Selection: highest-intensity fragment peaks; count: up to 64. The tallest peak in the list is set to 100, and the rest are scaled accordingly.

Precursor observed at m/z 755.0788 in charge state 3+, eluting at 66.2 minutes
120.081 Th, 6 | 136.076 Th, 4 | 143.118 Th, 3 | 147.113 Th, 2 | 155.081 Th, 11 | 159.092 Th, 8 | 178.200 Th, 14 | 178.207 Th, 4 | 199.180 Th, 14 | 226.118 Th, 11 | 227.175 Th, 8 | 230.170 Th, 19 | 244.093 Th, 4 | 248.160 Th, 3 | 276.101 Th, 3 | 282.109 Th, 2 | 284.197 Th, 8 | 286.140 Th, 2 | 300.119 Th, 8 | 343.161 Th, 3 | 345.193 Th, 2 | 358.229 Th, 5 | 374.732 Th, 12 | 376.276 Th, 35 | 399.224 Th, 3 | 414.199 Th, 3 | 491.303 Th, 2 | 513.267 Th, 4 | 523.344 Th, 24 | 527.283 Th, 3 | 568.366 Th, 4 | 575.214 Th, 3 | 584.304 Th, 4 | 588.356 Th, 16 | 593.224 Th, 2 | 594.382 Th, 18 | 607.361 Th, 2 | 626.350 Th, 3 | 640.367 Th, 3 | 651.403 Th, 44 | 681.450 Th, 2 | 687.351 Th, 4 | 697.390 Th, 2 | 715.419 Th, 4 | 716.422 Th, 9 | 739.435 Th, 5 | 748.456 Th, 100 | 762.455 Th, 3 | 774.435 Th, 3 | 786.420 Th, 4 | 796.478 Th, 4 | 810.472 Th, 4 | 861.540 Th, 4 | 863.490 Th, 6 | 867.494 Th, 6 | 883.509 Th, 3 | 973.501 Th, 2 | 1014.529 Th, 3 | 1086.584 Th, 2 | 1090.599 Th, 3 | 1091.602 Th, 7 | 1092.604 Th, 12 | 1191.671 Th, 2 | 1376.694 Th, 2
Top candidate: IIGLDQVAGM[+15.9949]SETALPGAFK[+229.1629]
Probability: 0.99
Formula: C98[13C]4H168N23[15N]O31S | Monoisotopic mass: 2262.2133 Da | Precursor error: +0.6 ppm | Explained intensity: 67% | Measured neutral mass: 2262.215 Da
Annotation: immonium F = 120.08; int PG = 155.08; a2 = 199.18; int PGA = 226.12; b2 = 227.18; intact tag = 230.17; int DQ = 244.09; int AGM[+15.9949] = 276.10; b3 = 284.20; int GLD = 286.14; int DQV = 343.16; y5²⁺ = 374.73; y1 = 376.28; int IGLD = 399.22; int GLDQ = 414.20; y2 = 523.34; y3 = 594.38; b6 = 640.37; y4 = 651.40; b7 = 739.44; y5 = 748.46; b8 = 810.47; y6 = 861.54; b9 = 867.49; b10 = 1014.53

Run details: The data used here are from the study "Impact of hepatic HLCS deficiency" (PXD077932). The sample material stems from Mus musculus. Sample details: run type: fraction series; material: liver; genotype: Hlcs floxed; time: 24 h fasted; tmt mix: eGFP-injected control and iCre-injected Hlcs liver knockout; fraction: 5. Proteolysis was carried out with trypsin. Fragmentation: HCD; instrument: Orbitrap Fusion Lumos.